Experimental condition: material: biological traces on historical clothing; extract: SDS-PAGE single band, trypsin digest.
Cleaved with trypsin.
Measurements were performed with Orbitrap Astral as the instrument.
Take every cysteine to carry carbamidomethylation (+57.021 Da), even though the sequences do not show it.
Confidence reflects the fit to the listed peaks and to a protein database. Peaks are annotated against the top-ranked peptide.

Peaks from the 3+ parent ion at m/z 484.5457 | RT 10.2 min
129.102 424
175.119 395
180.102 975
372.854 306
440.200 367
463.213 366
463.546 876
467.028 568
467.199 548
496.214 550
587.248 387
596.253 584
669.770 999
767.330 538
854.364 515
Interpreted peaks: y1 at 175.119; y6 at 767.330; y7 at 854.364; y8++ at 496.214; y10++ at 596.253; y11++ at 669.770; y10-H2O++ at 587.248; p-CH4SO+++ at 463.213
Peptide call: LM(ox)AEHSGQDYER, almost certain
Modified residues: oxidation on M2
Calculated mass: 1450.6147 Da
Precursor error: +0.4 ppm
Bond coverage: 6 of 11
Order not shown by the fragments: A3-E4, G7-E11